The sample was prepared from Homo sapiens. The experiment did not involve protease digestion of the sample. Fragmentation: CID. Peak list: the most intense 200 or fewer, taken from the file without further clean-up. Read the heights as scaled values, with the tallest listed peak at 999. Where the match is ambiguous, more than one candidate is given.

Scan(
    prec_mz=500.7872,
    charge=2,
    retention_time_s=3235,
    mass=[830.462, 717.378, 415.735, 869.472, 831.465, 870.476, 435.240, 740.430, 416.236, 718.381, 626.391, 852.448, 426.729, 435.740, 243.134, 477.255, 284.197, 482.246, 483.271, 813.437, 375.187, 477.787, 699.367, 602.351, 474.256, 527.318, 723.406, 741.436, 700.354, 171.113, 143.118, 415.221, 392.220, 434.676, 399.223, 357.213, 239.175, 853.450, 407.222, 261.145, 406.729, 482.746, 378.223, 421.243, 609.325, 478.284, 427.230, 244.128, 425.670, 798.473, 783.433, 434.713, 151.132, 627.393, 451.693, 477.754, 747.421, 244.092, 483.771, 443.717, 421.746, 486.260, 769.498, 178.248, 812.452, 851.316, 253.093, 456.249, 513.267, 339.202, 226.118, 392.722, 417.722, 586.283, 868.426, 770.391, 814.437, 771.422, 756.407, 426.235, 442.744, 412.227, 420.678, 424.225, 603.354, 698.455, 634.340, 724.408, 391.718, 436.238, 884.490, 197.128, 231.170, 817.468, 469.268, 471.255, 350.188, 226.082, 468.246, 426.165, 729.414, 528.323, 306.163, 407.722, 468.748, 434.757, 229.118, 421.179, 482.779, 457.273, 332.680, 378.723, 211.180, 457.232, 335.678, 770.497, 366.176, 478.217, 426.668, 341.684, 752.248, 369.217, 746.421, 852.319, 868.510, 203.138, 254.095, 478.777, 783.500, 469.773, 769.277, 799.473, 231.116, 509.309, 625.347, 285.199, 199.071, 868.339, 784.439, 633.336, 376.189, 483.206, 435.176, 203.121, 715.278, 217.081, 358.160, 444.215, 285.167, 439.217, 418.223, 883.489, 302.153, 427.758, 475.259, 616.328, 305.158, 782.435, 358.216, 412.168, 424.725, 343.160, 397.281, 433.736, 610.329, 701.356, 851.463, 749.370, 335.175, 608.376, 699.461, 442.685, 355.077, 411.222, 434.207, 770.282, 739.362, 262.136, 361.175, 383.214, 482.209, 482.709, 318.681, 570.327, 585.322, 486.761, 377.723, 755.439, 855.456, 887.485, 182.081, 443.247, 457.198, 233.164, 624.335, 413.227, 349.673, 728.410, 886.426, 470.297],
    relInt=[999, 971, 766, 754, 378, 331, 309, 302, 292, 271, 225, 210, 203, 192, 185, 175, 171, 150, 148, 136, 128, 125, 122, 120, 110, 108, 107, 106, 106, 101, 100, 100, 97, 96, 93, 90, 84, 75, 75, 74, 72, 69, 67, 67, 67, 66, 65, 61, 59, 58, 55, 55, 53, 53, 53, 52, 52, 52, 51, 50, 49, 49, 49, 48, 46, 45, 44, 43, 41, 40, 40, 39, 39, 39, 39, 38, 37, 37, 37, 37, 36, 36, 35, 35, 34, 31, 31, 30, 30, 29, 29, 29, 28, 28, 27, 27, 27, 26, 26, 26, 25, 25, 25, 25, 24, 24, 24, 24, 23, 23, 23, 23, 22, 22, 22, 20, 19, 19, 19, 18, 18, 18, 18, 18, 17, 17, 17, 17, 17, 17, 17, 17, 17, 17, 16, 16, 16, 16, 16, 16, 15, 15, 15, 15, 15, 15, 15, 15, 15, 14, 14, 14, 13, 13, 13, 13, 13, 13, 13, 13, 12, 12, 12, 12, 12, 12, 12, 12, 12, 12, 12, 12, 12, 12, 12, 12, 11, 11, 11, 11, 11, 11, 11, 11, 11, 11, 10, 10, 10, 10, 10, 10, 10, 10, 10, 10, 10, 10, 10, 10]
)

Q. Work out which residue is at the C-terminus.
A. Leucine or isoleucine, written L/I.

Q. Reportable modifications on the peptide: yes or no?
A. No, none to report.

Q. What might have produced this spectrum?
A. GLIDKVNEL (confidence 99%)

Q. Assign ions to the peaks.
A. 143.118 a2, 171.113 b2, 226.082 internal-NE-H2O, 229.118 internal-ID, 243.134 y2-H2O, 244.092 internal-NE, 244.128 internal-DK, 261.145 y2, 284.197 b3, 285.199 b3+i, 343.160 internal-VNE, 350.188 y6-H2O(2+), 357.213 internal-IDK, 358.160 y3-NH3, 358.216 internal-IDK+i, 375.187 y3, 376.189 y3+i, 399.223 b4, 406.729 y7-H2O(2+), 407.222 y7-NH3(2+), 407.722 y7-NH3(2+)+i, 415.735 y7(2+), 416.236 y7(2+)+i, 426.235 b8-H2O(2+), 426.729 b8-NH3(2+), 427.230 b8-NH3(2+)+i, 435.240 b8(2+), 435.740 b8(2+)+i, 436.238 b8(2+)+2i, 456.249 y4-H2O, 457.232 y4-NH3, 470.297 internal-LIDK, 471.255 internal-KVNE, 474.256 y4, 475.259 y4+i, 509.309 b5-H2O, 527.318 b5, 528.323 b5+i, 585.322 y5-NH3, 602.351 y5, 603.354 y5+i, 608.376 b6-H2O, 626.391 b6, 627.393 b6+i, 699.367 y6-H2O, 700.354 y6-NH3, 701.356 y6-NH3+i, 717.378 y6, 718.381 y6+i, 723.406 b7-NH3, 724.408 b7-NH3+i, 740.430 b7, 741.436 b7+i, 812.452 y7-H2O, 813.437 y7-NH3, 814.437 y7-NH3+i, 830.462 y7, 831.465 y7+i, 851.463 b8-H2O, 852.448 b8-NH3, 853.450 b8-NH3+i, 869.472 b8, 870.476 b8+i
Looks chimeric with: VMAPRTVLL, 2+, precursor 500.30. Ions: 231.116 b2, 302.153 b3, 698.455 y6, 769.498 y7, 868.510 b8